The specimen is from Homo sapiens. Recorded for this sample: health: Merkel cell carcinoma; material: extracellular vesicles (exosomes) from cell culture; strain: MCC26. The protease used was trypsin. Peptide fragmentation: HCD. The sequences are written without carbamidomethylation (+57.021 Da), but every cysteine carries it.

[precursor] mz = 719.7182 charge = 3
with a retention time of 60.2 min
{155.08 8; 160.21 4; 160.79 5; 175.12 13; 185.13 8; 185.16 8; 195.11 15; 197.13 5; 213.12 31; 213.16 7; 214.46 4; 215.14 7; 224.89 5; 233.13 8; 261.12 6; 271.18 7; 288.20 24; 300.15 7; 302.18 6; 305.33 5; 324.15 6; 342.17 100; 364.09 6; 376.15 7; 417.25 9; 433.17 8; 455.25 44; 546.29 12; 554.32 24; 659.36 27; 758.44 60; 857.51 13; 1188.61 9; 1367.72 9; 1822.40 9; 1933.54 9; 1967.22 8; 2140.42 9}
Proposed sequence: [Acetyl]-LGELVVGPYDNTVVLEELR (very high)
Molecular formula: C97H157N23O32; Calculated mass: 2156.1365 Da; Precursor mass error: -1.7 ppm; Species: Homo sapiens
Ions assigned: {"155.08": "internal GP", "175.12": "y1", "185.13": "a2", "185.16": "internal LV-CO", "195.11": "b2-H2O", "213.12": "b2", "213.16": "internal LV", "233.13": "internal PY-CO", "261.12": "internal PY", "271.18": "y2-NH3", "288.20": "y2", "300.15": "internal GEL", "324.15": "b3-H2O", "342.17": "b3", "376.15": "internal PYD", "417.25": "y3", "433.17": "internal GPYD", "455.25": "b4", "546.29": "y4", "554.32": "b5", "659.36": "y5", "758.44": "y6", "857.51": "y7"}